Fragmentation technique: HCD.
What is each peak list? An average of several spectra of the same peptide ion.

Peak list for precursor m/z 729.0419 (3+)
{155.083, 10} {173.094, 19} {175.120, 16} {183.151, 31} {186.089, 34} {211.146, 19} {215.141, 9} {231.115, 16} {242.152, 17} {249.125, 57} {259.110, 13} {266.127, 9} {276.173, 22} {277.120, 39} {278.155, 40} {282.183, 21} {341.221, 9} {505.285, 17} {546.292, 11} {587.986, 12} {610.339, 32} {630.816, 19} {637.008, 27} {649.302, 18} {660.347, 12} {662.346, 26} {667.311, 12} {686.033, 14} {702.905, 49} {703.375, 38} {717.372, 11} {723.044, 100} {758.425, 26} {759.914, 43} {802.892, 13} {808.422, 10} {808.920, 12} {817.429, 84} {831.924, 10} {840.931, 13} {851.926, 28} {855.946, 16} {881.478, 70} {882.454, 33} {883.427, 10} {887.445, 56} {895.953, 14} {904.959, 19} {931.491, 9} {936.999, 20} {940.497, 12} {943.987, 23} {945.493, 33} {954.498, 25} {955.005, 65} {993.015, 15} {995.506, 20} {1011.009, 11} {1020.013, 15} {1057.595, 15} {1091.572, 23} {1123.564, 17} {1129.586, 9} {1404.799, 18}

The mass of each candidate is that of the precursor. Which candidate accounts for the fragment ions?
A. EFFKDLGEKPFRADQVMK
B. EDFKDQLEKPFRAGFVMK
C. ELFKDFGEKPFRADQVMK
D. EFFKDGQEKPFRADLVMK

Option A. b and y ions matched in the spectrum: 16 for A, 6 for B, 10 for C and 10 for D.

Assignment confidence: 99%
Marked peaks:
723.044  parent-H2O+++
817.429  y(14)++
881.478  y(15)++
955.005  y(16)++
249.125  a(2)
759.914  y(13)++
278.155  y(2)
277.120  b(2)
703.375  y(12)++
945.493  b(16)-H2O++
610.339  y(10)++
637.008  y(16)+++
954.498  b(16)++
1091.572  y(9)
276.173  internal-FK
904.959  b(15)++
649.302  b(5)-H2O
505.285  y(4)
231.115  internal-VM
1020.013  b(17)++
895.953  b(15)-H2O++
686.033  y(17)+++
840.931  b(14)++
259.110  b(2)-H2O
667.311  b(5)
808.920  y(14)-NH3++
587.986  y(15)+++
546.292  y(9)++
1011.009  b(17)-H2O++
808.422  y(14)-H2O++
831.924  b(14)-H2O++